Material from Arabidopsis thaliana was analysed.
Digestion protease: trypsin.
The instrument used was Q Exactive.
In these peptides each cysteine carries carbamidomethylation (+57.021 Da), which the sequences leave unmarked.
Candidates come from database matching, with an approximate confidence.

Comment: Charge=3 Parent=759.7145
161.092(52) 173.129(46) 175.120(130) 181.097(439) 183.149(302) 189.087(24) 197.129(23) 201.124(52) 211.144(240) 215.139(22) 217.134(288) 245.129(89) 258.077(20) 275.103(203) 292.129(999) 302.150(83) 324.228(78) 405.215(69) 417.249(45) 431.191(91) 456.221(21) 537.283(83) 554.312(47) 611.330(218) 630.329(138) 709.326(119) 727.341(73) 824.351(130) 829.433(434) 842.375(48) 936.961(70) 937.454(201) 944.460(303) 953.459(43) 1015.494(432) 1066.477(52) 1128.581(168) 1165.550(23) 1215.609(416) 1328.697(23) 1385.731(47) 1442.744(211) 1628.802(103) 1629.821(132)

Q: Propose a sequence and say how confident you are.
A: YQLPFGEGGLSLADAFGHLER (0.99)

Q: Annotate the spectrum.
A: 173.129 (int LS-CO) | 175.120 (y1) | 183.149 (int LP-CO) | 201.124 (int LS) | 211.144 (int LP) | 217.134 (int PF-CO) | 245.129 (int PF) | 275.103 (b2-NH3) | 292.129 (b2) | 302.150 (int PFG) | 405.215 (b3) | 417.249 (y3) | 431.191 (int PFGE) | 537.283 (y4-NH3) | 554.312 (y4) | 611.330 (y5) | 829.433 (y7) | 936.961 (y18²⁺) | 944.460 (y8) | 1015.494 (y9) | 1128.581 (y10) | 1215.609 (y11) | 1328.697 (y12) | 1385.731 (y13) | 1442.744 (y14) | 1628.802 (y16)

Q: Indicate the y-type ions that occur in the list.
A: y1, y3, y4, y5, y7, y8, y9, y10, y11, y12, y13, y14, y16 and y18.

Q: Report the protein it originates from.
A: ABC transporter A family member 1 (ABCA1, Q84M24), residues 1834 to 1854; number of other genes with the same peptide: 3.